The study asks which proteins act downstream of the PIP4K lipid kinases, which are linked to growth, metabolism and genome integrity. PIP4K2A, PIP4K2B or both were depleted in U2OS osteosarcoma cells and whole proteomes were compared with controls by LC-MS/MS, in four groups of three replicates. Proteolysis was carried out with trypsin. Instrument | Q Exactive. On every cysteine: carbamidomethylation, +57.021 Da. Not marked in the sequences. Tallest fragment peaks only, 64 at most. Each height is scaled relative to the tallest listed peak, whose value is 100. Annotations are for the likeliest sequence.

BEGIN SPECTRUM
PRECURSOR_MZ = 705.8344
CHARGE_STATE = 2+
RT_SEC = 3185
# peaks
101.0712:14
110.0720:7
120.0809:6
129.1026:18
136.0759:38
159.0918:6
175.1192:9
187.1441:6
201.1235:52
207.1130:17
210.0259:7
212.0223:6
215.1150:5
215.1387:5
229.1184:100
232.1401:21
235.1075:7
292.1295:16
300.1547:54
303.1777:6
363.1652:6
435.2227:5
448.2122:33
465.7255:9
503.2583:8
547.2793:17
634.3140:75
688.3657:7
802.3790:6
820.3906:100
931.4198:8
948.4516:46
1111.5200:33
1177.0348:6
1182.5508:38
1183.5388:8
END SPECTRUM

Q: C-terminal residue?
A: R, that is, arginine.

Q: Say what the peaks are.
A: 101.07 is Imm-Q | 136.08 is Imm-Y | 159.09 is Imm-W | 175.12 is y_1 | 201.12 is a_2 | 207.11 is internal AY-CO | 215.12 is y_2-NH3 | 229.12 is b_2 | 232.14 is y_2 | 235.11 is internal AY | 292.13 is internal YQ | 300.15 is b_3 | 363.17 is internal AYQ | 448.21 is y_4 | 465.73 is y_8-H2O++ | 547.28 is y_5 | 634.31 is y_6 | 802.38 is y_7-H2O | 820.39 is y_7 | 931.42 is y_8-NH3 | 948.45 is y_8 | 1111.52 is y_9 | 1182.55 is y_10

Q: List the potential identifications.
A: VEAYQWSVSEGR, firm, 99%

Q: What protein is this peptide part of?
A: Phospholipase A-2-activating protein (PLAA, Q9Y263), residues 362 to 373.